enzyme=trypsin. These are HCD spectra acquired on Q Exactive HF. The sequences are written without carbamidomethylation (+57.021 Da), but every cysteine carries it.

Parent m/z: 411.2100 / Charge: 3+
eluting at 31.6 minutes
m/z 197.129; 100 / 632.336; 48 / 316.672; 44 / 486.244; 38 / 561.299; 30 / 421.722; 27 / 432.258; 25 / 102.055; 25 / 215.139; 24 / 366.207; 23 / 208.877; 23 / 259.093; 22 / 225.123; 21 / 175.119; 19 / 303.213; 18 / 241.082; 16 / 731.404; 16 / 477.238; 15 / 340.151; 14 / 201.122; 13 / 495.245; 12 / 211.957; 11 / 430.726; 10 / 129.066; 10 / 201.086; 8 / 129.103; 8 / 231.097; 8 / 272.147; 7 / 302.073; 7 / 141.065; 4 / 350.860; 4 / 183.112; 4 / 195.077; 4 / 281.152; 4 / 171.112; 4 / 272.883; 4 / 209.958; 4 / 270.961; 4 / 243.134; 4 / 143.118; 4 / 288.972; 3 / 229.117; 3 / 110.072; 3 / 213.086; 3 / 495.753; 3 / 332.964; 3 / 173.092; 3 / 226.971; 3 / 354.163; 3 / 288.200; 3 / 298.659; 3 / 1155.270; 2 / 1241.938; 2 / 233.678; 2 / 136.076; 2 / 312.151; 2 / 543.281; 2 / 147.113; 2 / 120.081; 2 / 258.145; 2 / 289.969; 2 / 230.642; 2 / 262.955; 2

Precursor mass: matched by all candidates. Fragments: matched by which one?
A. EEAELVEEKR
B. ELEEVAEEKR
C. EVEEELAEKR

Select B (ELEEVAEEKR). Counting the matched b and y ions gives 6 for A, 12 for B and 4 for C.

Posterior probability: 99%
Assignments: y1 175.119 | y2 303.213 | y3 432.258 | y4 561.299 | y4++ 281.152 | y5 632.336 | y5++ 316.672 | y6 731.404 | y6++ 366.207 | y7++ 430.726 | y8++ 495.245 | b2 243.134 | y4-H2O 543.281 | y4-H2O++ 272.147 | y7-H2O++ 421.722 | y8-H2O++ 486.244 | b2-H2O 225.123 | b3-H2O 354.163 | a1 102.055 | a2 215.139 | int(VA-CO) 143.118 | int(VA) 171.112 | int(AE-CO) 173.092 | int(AE) 201.086 | int(EV-CO) 201.122 | int(EV) 229.117 | int(EE-CO) 231.097 | int(EE-H2O) 241.082 | int(EK) 258.145 | int(EE) 259.093